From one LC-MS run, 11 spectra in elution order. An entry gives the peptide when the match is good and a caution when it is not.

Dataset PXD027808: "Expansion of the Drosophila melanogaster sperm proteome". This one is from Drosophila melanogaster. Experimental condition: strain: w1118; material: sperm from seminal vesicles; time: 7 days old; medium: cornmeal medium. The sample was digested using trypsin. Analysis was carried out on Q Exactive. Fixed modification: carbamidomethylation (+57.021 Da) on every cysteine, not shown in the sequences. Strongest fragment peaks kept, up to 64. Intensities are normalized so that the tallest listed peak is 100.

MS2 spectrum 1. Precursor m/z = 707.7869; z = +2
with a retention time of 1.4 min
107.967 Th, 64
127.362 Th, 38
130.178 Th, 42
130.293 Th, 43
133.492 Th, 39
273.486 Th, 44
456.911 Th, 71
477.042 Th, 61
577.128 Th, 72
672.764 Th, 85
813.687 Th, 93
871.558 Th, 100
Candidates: unknown

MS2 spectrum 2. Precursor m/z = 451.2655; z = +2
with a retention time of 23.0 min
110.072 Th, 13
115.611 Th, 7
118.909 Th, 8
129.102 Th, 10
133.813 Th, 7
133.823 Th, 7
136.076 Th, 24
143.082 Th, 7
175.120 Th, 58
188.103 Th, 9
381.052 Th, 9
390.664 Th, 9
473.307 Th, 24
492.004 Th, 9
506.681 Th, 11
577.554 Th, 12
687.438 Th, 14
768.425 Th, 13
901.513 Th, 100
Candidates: not identified

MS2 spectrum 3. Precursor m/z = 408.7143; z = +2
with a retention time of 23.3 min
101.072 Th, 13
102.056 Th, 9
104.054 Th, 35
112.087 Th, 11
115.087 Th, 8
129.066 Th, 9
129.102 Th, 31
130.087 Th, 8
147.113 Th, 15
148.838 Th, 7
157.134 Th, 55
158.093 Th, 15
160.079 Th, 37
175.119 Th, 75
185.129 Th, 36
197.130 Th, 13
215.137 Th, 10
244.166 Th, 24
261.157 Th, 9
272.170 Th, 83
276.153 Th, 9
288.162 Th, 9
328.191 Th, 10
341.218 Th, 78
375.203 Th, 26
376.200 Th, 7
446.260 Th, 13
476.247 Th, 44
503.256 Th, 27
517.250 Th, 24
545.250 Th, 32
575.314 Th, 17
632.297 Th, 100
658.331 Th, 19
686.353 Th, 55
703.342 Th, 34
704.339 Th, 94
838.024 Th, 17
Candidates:
1. LAEQAER | probable, 85%
2. something else | unlikely, 15%
Formula: C33H57N11O13; Bonds covered: 5 of 6; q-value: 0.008
Labelled peaks: 101.072 -> immonium Q; 102.056 -> immonium E; 112.087 -> immonium R-NH3; 157.134 -> a2; 158.093 -> y1-NH3; 175.119 -> y1; 185.129 -> b2; 375.203 -> y3; 503.256 -> y4; 632.297 -> y5; 703.342 -> y6

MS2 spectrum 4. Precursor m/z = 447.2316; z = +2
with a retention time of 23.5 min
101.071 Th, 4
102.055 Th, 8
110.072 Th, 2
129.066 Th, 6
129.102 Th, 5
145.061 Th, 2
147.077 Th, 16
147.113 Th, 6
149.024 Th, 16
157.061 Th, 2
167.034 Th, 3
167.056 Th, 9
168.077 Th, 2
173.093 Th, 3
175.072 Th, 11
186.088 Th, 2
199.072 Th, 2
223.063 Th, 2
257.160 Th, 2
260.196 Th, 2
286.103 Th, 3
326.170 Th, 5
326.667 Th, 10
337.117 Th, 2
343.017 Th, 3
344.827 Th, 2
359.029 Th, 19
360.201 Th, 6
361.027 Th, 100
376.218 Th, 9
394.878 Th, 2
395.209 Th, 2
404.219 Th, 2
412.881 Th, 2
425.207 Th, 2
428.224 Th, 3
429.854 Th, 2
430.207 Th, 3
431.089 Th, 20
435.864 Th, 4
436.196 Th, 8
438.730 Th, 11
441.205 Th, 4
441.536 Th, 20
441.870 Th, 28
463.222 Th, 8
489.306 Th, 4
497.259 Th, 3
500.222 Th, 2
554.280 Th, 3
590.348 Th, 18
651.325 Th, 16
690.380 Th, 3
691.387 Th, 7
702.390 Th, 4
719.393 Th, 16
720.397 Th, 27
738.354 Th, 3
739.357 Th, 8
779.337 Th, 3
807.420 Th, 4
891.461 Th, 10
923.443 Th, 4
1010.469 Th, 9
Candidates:
1. SSETLTQK | probable, 90%
Formula: C36H64N10O16; Bonds covered: 5 of 7; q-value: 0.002
Labelled peaks: 101.071 -> immonium Q; 102.055 -> immonium E; 129.102 -> y1-H2O; 147.077 -> a2; 147.113 -> y1; 157.061 -> b2-H2O; 175.072 -> b2; 257.160 -> y2-H2O; 286.103 -> b3-H2O; 360.201 -> y6++; 376.218 -> y3; 395.209 -> y7-NH3++; 489.306 -> y4; 590.348 -> y5; 719.393 -> y6

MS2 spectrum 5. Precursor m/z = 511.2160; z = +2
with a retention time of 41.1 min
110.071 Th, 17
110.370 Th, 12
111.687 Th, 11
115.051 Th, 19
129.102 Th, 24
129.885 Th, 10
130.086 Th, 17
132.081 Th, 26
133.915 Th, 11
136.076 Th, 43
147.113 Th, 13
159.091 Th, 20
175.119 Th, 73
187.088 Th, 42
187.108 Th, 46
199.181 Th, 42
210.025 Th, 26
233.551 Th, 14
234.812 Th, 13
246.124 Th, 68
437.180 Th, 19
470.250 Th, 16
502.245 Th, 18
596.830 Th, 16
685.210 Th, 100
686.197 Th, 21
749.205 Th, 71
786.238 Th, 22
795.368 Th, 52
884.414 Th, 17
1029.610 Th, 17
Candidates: not identified

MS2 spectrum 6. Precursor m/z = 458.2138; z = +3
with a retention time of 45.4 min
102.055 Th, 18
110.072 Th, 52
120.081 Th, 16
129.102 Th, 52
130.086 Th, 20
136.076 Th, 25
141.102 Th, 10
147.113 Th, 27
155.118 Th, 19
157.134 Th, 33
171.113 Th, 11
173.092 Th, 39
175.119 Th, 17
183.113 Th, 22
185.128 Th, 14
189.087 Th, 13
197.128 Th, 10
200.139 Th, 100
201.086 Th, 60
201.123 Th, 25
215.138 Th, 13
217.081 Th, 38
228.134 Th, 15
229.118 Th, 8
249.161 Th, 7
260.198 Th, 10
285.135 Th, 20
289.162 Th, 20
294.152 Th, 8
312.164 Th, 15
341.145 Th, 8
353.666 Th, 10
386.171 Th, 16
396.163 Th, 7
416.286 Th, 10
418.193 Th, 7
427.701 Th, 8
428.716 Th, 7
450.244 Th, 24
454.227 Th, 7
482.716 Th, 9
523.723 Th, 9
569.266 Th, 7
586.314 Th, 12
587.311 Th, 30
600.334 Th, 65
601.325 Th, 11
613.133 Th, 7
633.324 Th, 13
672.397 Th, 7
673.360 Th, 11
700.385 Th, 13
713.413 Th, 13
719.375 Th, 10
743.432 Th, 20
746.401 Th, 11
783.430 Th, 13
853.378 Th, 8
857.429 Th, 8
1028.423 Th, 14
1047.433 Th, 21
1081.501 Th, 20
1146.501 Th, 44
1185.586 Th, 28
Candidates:
1. SIASDLM(ox)M(ox)KGCK | possible, 40%
2. something else | possible, 60%
Labelled peaks: 129.102 -> y1-H2O; 130.086 -> y1-NH3; 147.113 -> y1; 183.113 -> b2-H2O; 201.123 -> b2; 587.311 -> b6

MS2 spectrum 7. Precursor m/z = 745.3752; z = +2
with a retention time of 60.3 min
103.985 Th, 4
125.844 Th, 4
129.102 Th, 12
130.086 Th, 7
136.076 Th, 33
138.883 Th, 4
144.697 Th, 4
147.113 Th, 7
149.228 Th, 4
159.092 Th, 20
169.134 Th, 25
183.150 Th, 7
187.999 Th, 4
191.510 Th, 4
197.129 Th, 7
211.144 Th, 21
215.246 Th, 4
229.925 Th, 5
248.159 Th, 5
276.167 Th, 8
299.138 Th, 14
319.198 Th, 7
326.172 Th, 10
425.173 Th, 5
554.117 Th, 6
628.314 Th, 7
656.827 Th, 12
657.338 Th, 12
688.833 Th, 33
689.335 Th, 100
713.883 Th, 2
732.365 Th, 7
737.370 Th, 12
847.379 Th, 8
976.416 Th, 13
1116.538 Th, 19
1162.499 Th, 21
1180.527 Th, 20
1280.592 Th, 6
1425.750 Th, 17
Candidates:
1. IPVEEM(ox)EVLDATK | probable, 90%
Formula: C64H108N14O24S; Bonds covered: 6 of 12; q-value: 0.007
Labelled peaks: 129.102 -> y1-H2O; 130.086 -> y1-NH3; 147.113 -> y1; 183.150 -> a2; 211.144 -> b2; 248.159 -> y2; 319.198 -> y3; 326.172 -> internal PVE; 688.833 -> y12++; 1116.538 -> y10-CH4SO; 1180.527 -> y10

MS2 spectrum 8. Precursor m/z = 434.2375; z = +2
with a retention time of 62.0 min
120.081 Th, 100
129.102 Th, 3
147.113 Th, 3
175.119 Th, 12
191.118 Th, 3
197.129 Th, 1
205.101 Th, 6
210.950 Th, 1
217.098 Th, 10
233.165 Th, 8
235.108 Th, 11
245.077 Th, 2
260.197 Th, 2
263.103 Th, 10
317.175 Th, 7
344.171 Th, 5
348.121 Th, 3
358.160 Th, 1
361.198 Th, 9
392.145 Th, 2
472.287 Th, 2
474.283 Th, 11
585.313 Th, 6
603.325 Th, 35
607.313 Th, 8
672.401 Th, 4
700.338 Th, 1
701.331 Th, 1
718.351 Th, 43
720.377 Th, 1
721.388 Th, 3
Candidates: no confident match

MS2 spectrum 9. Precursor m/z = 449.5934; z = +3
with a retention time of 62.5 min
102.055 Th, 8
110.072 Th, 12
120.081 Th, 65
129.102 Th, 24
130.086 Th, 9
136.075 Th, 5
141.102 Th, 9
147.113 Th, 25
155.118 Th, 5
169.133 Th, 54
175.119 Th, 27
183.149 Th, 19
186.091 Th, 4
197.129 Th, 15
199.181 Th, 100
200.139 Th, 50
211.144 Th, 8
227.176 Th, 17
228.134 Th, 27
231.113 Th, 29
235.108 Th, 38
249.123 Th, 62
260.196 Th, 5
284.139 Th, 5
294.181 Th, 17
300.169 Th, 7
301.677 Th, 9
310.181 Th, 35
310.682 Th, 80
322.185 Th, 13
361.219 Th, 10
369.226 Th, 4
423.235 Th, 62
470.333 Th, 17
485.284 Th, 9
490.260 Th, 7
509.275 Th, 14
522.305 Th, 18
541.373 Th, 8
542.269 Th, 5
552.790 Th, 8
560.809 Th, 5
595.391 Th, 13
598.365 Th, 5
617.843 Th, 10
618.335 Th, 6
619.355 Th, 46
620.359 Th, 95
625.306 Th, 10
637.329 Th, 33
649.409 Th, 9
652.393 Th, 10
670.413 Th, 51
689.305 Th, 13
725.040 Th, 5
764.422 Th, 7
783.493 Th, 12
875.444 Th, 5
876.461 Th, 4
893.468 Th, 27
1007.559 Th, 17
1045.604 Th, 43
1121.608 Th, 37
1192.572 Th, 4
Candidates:
1. LINIEDKNIFK | probable, 85%
2. something else | unlikely, 15%
Formula: C62H103N15O18; Bonds covered: 6 of 10; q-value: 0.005
Labelled peaks: 102.055 -> immonium E; 120.081 -> immonium F; 129.102 -> y1-H2O; 130.086 -> y1-NH3; 147.113 -> y1; 199.181 -> a2; 227.176 -> b2; 294.181 -> y2; 560.809 -> y9++; 649.409 -> y5; 764.422 -> y6; 876.461 -> y7-NH3; 893.468 -> y7

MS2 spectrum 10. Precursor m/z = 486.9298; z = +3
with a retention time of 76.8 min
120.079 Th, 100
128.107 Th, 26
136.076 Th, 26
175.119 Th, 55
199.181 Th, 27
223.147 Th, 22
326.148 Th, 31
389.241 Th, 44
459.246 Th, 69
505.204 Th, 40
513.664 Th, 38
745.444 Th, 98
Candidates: unassigned

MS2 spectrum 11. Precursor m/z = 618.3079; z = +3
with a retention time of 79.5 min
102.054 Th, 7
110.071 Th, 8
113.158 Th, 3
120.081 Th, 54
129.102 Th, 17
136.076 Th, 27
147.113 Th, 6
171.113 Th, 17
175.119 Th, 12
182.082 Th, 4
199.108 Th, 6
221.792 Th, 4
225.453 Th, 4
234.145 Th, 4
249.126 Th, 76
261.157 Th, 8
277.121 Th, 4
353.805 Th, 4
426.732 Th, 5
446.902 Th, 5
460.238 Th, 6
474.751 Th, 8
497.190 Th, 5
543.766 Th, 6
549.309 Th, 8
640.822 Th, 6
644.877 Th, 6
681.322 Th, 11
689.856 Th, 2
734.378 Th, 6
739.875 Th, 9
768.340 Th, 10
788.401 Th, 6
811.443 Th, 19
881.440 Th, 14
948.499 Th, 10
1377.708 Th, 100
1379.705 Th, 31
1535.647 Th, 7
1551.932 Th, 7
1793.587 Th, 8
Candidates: no peptide assigned